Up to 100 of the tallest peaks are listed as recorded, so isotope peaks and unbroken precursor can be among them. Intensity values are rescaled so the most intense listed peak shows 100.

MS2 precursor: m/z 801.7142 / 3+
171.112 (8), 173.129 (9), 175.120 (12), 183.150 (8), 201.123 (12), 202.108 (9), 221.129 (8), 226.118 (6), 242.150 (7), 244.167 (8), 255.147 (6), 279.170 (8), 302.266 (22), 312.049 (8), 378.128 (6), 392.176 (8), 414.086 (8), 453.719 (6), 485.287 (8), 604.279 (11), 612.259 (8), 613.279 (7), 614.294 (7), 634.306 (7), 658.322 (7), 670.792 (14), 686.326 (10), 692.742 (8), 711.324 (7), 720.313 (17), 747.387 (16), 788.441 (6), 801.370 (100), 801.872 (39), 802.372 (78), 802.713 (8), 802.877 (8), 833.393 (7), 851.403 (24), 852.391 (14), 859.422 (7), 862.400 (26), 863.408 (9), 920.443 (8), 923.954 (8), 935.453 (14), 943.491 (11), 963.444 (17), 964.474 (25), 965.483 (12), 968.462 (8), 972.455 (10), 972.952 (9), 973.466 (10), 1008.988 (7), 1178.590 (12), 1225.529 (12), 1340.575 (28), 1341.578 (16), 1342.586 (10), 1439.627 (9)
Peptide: FSRDQLDTFDDVLGGAHSYFI - 90%
PTMs: none
Molecular formula: C109H155N27O35
Mass error: +1.2 ppm
Explained intensity: 42%
Backbone bonds with an ion: 9 of 20
Protein match: Uncharacterized protein (Esi_0063_0060, D7G589)
Location: 2015-2035
Order not shown by the fragments: F1-Q5, F9-D10, G14-Y19, F20-I21
Peaks accounted for: 279.170 -> y2; 851.403 -> y8; 964.474 -> y9; 1178.590 -> y11; 634.306 -> b5; 747.387 -> b6; 862.400 -> b7; 963.444 -> b8; 1225.529 -> b10; 613.279 -> b10^2; 1340.575 -> b11; 670.792 -> b11^2; 1439.627 -> b12; 720.313 -> b12^2; 833.393 -> y8-H2O; 604.279 -> b10-H2O^2; 711.324 -> b12-H2O^2; 972.455 -> b18-H2O^2; 935.453 -> a8; 171.112 -> internal-LG; 242.150 -> internal-QL; 378.128 -> internal-FDD; 863.408 -> b7 13C; 965.483 -> y9 13C; 972.952 -> b18-H2O^2 13C; 1341.578 -> b11 13C; 1342.586 -> b11 13C2

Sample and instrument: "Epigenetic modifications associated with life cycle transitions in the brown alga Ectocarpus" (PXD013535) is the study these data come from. Source species: Ectocarpus siliculosus. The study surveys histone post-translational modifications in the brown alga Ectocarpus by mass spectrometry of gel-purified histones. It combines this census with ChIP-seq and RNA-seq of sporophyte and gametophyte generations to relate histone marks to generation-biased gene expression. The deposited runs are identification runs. Recorded for this sample: strain: Ec32; material: histones from isolated nuclei; extract: acid-extracted histones, SDS-PAGE gel band, protease digest. The proteins underwent trypsin digestion. Fragmentation: HCD; instrument: Q Exactive HF-X.